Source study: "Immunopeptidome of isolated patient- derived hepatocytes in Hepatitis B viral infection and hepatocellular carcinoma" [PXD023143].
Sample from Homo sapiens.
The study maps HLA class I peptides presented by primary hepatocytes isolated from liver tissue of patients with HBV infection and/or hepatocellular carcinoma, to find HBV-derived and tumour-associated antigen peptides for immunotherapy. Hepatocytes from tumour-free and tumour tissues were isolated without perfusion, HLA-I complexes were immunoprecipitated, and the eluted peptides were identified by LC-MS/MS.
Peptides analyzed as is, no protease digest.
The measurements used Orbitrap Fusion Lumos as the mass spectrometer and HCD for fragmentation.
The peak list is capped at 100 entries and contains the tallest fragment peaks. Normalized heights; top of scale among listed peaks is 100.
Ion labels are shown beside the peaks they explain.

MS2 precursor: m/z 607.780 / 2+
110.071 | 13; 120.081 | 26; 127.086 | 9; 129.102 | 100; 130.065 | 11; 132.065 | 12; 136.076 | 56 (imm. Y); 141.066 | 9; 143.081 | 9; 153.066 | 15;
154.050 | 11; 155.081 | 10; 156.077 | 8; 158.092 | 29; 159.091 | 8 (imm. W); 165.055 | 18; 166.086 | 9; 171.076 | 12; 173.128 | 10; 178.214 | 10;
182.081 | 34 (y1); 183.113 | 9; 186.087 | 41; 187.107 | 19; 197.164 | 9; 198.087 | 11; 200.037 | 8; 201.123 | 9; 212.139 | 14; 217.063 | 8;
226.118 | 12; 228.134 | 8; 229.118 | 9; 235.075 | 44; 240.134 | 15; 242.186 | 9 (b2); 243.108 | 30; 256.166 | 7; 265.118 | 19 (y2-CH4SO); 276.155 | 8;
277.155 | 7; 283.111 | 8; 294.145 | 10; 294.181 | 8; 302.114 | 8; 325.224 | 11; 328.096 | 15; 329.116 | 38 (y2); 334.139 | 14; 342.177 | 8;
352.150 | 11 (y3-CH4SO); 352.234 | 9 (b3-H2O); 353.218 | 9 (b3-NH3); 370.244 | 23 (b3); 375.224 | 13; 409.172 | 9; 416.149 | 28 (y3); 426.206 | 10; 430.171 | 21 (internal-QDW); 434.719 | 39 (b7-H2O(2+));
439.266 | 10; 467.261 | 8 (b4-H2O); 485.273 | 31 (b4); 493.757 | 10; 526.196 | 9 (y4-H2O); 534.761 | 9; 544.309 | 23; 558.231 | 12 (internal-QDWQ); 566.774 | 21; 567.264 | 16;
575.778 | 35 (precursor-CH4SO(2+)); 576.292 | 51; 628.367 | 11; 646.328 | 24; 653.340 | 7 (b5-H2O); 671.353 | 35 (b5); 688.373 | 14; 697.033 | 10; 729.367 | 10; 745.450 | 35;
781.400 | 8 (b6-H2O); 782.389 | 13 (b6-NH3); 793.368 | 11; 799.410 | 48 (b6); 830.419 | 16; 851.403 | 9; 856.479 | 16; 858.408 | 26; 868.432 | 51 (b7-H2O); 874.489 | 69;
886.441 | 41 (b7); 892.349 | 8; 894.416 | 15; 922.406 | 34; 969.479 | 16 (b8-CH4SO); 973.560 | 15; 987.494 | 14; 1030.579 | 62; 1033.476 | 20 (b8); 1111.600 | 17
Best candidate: KIQDWQSM[Oxidation]Y (0.99)
Mods: oxidation on M8
Calculated mass: 1213.5438 Da
Explained intensity: 34%
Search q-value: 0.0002
Species: Homo sapiens
Observed mass: 1213.545 Da
Residues the ladder does not order: K1-I2
Likely co-fragmented peptide: NAGVEGSLIVEK/2 at m/z 608.33, with b2 186.087, b3 243.108, y2 276.155, b4 342.177, y3 375.224, y7 745.450, y8 874.489, y9 973.560, y10 1030.579